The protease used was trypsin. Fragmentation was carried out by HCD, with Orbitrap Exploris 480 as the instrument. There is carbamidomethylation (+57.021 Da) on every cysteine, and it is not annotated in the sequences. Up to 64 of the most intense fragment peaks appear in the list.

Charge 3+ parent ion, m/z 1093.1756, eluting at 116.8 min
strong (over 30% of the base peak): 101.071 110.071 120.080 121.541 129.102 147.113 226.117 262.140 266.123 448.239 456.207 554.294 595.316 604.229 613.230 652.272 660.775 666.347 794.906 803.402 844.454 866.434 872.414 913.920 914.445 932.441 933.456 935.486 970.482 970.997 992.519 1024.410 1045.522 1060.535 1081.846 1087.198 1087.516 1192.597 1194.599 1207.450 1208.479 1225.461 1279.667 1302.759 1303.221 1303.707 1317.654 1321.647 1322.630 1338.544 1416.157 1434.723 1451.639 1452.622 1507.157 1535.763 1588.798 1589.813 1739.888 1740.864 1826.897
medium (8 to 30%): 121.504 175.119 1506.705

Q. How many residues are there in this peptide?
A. 29 residues in total.

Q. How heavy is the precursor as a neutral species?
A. 3276.505 Da, the result of (m/z minus 1.00728) times 3.

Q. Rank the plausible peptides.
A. HQQEEENEGGSILSGFTLEFLEHAFSVDK, probability 0.99

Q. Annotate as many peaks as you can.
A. 147.113 is y1, 262.140 is y2, 448.239 is y4, 595.316 is y5, 666.347 is y6, 803.402 is y7, 932.441 is y8, 1045.522 is y9, 1192.597 is y10, 1321.647 is y11, 1434.723 is y12, 1535.763 is y13, 1739.888 is y15, 1826.897 is y16, 970.482 is y17++, 1506.705 is y27++, 266.123 is b2, 652.272 is b5, 1024.410 is b8, 1225.461 is b11, 613.230 is b11++, 1338.544 is b12, 1451.639 is b13, 129.102 is y1-H2O, 914.445 is y8-H2O, 1207.450 is b11-H2O, 604.229 is b11-H2O++, 660.775 is b12-H2O++, 1087.198 is prec-H2O+++, 1087.516 is prec-NH3+++, 101.071 is immonium Q, 110.071 is immonium H, 120.080 is immonium F

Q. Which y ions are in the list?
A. y1, y2, y4, y5, y6, y7, y8, y9, y10, y11, y12, y13, y15, y16, y17 and y27.

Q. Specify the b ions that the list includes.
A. b2, b5, b8, b11, b12 and b13.

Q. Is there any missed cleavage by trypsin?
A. No.

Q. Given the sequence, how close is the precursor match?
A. The m/z calculates to 1093.1810, so the error is -4.9 ppm.